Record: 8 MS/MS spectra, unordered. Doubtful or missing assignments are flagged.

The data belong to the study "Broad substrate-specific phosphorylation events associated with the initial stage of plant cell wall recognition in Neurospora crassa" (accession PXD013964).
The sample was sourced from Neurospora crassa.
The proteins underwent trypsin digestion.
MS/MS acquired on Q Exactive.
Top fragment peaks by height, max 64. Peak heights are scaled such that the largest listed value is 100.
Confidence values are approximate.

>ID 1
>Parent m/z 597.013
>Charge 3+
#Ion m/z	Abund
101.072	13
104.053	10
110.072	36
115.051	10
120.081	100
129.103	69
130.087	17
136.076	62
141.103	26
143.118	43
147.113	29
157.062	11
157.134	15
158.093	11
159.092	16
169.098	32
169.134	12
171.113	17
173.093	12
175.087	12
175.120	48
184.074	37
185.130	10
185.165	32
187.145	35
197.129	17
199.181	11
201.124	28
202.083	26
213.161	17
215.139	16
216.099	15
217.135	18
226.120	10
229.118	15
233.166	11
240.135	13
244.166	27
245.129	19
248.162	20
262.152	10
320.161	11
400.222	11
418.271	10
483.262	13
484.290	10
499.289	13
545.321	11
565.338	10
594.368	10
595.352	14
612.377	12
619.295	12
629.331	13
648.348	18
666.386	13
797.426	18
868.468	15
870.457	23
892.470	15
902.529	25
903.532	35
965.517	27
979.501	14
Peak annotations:
104.053	imm M
120.081	imm F
129.103	y(1)-H2O
130.087	y(1)-NH3
147.113	y(1)
185.165	a(2)
201.124	y(4)-NH3++
213.161	b(2)
248.162	y(2)
320.161	internal TFA
400.222	internal LNTA
418.271	y(4)
483.262	y(9)++
565.338	y(5)
594.368	b(6)-H2O
595.352	b(6)-NH3
612.377	b(6)
619.295	internal PAMTFA
666.386	y(6)
797.426	y(7)
868.468	y(8)
965.517	y(9)
Sequence: VILNTAIVPAMTFAVTK
Match probability: 0.99
Modifications: none
Taxon: Neurospora crassa
Residues whose order the peaks leave open: V1-I2, L3-A6, I7-V8, A14-V15

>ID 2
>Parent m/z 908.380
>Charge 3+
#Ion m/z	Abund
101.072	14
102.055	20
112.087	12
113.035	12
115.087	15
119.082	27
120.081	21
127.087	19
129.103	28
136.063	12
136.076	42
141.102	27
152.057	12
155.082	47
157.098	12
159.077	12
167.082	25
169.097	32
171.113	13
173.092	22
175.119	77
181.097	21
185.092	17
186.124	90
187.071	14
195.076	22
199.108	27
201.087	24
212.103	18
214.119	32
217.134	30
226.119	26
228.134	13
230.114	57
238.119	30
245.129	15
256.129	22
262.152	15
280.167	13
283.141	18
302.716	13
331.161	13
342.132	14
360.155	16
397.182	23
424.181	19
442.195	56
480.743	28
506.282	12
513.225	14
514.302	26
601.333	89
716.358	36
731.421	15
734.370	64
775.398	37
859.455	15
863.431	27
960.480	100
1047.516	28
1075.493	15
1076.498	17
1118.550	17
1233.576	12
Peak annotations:
101.072	imm Q
102.055	imm E
112.087	imm R-NH3
120.081	imm F
136.076	imm Y
175.119	y(1)
212.103	b(2)-H2O
230.114	b(2)
238.119	internal PGT-H2O
256.129	internal PGT
331.161	b(3)
360.155	internal PFD
442.195	b(4)-H2O
480.743	y(8)++
514.302	y(4)
601.333	y(5)
716.358	y(6)
863.431	y(7)
960.480	y(8)
1047.516	y(9)
1118.550	y(10)
1233.576	y(11)
Sequence: TQTEATSDS(+79.97)YPGTADASPFDSPLER
Match probability: 0.45
Next best: TQTEATSDSYPGT(+79.97)ADASPFDSPLER - 0.15; TQTEATS(+79.97)DSYPGTADASPFDSPLER - 0.15; TQTEAT(+79.97)SDSYPGTADASPFDSPLER - 0.05
Taxon: Neurospora crassa

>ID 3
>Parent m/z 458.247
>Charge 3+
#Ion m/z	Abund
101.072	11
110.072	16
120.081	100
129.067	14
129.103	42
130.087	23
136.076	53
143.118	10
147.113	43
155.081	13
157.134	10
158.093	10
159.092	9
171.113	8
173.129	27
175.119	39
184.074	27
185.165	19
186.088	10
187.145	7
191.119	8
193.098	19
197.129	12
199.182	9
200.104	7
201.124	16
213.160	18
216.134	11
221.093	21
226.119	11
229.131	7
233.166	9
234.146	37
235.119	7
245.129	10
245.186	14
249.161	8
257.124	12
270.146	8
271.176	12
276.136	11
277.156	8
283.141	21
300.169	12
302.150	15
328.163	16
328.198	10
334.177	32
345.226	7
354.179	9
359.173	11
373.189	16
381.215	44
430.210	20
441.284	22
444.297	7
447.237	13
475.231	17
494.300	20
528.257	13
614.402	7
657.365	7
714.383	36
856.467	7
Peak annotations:
101.072	a(2)
120.081	imm F
129.067	b(2)
129.103	y(1)-H2O
130.087	y(1)-NH3
136.076	imm Y
143.118	internal LG-CO
147.113	y(1)
171.113	internal LG
186.088	internal GAG
193.098	internal GY-CO
200.104	b(3)
216.134	y(2)-H2O
221.093	internal GY
229.131	a(4)
234.146	y(2)
249.161	internal YI-CO
257.124	b(4)
276.136	internal GAF
277.156	internal YI
300.169	a(5)
328.163	b(5)
334.177	internal LGY
381.215	y(3)
447.237	a(6)
475.231	b(6)
494.300	y(4)
528.257	b(7)-H2O
657.365	y(5)
714.383	y(6)
Sequence: AGAGAFALGYIFSK
Match probability: 0.99
Modifications: none
Taxon: Neurospora crassa
Residues whose order the peaks leave open: A1-G2, A7-L8

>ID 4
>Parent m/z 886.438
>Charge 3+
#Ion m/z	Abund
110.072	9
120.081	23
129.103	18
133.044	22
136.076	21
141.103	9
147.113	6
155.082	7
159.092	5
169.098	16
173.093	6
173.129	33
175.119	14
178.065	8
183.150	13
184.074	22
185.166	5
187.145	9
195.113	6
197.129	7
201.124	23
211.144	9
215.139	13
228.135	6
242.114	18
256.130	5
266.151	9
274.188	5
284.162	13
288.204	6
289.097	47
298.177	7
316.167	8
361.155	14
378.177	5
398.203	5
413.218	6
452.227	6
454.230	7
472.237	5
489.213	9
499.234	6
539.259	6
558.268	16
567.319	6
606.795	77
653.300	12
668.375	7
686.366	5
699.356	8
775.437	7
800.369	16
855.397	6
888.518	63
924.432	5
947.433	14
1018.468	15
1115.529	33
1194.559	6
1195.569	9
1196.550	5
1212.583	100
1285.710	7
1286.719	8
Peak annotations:
120.081	imm F
133.044	imm C(cam)
136.076	imm Y
141.103	internal PA-CO
155.082	internal TA-H2O
169.098	internal PA
173.093	internal TA
173.129	a(2)
175.119	y(1)
183.150	internal PI-CO
187.145	internal IT-CO
195.113	internal PP
197.129	internal IT-H2O
201.124	b(2)
211.144	internal PI
215.139	internal IT
266.151	internal PPA
289.097	internal C(+57.02)Q
298.177	internal PIS
316.167	internal PAF
361.155	b(3)
378.177	y(3)-NH3
413.218	internal PPAF
452.227	y(4)
489.213	b(4)
499.234	internal IC(+57.02)QP
539.259	y(5)
558.268	y(10)++
606.795	y(11)++
653.300	y(6)
699.356	b(6)
800.369	y(7)
855.397	b(8)-H2O
947.433	y(8)
1018.468	y(9)
1115.529	y(10)
1212.583	y(11)
Sequence: SIC(+57.02)QPISSSITASLPPAFFNSGYGR
Match probability: 0.99
Modifications: carbamidomethylation on C3
Taxon: Neurospora crassa
Residues whose order the peaks leave open: S1-I2, P5-I6, S7-L14, G22-G24

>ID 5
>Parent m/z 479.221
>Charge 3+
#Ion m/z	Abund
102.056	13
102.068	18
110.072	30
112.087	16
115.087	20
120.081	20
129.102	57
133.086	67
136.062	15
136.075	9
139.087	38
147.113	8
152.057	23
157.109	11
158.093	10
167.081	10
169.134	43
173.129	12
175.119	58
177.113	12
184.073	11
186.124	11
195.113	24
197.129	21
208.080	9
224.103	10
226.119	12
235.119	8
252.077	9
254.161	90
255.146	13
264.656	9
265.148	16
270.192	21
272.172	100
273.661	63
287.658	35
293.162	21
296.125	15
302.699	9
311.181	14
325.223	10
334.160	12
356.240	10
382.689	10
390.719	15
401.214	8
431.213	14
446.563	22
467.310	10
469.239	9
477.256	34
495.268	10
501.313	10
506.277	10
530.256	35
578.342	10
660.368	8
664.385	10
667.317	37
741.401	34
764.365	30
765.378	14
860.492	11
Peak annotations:
102.056	imm E
110.072	imm H
112.087	imm R-NH3
157.109	y(1)-H2O
158.093	y(1)-NH3
175.119	y(1)
195.113	internal PP
235.119	internal PH
254.161	b(2)
255.146	y(2)-NH3
272.172	y(2)
287.658	b(6)-H3PO4++
311.181	b(3)
334.160	y(5)++
382.689	y(6)++
401.214	y(3)
431.213	y(7)++
446.563	prec-H3PO4+++
469.239	b(9)-H3PO4++
477.256	b(5)-H3PO4
530.256	y(4)
667.317	y(5)
764.365	y(6)
Sequence: RPGPS(+79.97)PPHEEPR
Match probability: 0.99
Modifications: phosphorylation on S5
Taxon: Neurospora crassa
Residues whose order the peaks leave open: R1-P2, P4-S5

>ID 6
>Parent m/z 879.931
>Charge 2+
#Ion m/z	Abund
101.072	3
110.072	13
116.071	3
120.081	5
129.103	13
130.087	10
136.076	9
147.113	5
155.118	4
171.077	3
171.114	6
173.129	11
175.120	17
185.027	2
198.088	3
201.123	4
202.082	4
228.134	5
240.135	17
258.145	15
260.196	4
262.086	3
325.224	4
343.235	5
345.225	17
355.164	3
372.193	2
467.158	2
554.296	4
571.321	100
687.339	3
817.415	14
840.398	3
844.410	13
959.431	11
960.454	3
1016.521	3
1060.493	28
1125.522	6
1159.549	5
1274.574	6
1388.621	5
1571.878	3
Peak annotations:
171.114	b(2)
173.129	internal SI-CO
175.120	y(1)
201.123	internal SI
228.134	internal IN
240.135	b(3)-H2O
258.145	b(3)
345.225	y(3)
554.296	y(5)-NH3
571.321	y(5)
844.410	y(8)
959.431	y(9)
1060.493	y(10)
1159.549	y(11)
1274.574	y(12)
1388.621	y(13)
Sequence: IGSINDVTDSADPEGLR
Match probability: 0.99
Modifications: none
Taxon: Neurospora crassa
Residues whose order the peaks leave open: I1-G2, S10-D12, P13-E14, G15-L16

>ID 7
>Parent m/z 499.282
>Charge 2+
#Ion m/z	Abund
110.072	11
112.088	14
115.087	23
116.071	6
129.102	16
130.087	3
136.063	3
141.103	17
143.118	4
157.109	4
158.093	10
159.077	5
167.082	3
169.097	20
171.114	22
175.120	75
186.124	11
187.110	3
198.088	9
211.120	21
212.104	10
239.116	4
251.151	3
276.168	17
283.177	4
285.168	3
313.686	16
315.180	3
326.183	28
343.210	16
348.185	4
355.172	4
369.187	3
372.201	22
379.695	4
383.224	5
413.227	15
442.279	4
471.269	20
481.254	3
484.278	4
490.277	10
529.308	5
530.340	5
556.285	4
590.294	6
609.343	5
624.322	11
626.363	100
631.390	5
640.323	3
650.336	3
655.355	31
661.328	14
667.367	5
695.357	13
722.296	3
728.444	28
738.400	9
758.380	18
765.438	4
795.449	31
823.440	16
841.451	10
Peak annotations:
112.088	imm R-NH3
141.103	internal PA-CO
157.109	y(1)-H2O
158.093	y(1)-NH3
159.077	internal SA
169.097	internal PA
175.120	y(1)
187.110	internal SV
198.088	b(3)-H2O
313.686	y(6)++
315.180	internal SAR
326.183	y(3)-NH3
343.210	y(3)
355.172	b(4)-NH3
372.201	b(4)
383.224	y(7)-NH3++
442.279	y(4)
490.277	prec-H2O++
529.308	y(5)
556.285	b(6)
609.343	y(6)-NH3
626.363	y(6)
655.355	b(7)
765.438	y(7)-NH3
795.449	a(9)
823.440	b(9)
Sequence: GSARPSVPAR
Match probability: 0.99
Modifications: none
Taxon: Neurospora crassa
Residues whose order the peaks leave open: G1-R4, P8-A9

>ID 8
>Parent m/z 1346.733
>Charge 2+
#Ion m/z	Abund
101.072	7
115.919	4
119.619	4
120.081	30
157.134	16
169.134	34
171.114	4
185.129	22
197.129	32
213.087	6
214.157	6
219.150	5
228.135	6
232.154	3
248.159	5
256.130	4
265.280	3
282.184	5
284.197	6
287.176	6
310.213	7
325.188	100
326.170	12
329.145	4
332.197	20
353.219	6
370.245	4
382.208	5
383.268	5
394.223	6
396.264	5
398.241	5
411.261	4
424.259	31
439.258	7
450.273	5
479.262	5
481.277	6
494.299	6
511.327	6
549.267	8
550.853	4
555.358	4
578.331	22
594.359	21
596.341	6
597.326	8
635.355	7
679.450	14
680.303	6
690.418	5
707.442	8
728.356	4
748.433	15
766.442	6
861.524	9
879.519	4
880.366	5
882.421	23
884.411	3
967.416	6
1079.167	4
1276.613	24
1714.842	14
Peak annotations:
248.159	y(2)
479.262	b(5)-H2O
549.267	y(4)
578.331	b(6)-H2O
596.341	b(6)
635.355	b(7)-H2O
680.303	y(5)
748.433	b(8)-H2O
766.442	b(8)
861.524	b(9)-H2O
879.519	b(9)
880.366	y(7)
967.416	y(8)
1276.613	y(11)
1714.842	y(15)
Sequence: TAPVQVGLLVPDLIPVISEAMWDTK
Match probability: 0.90
Modifications: none
Taxon: Neurospora crassa
Residues whose order the peaks leave open: T1-V6, G7-L8, P11-I14, P15-I17, E19-A20, W22-D23, T24-K25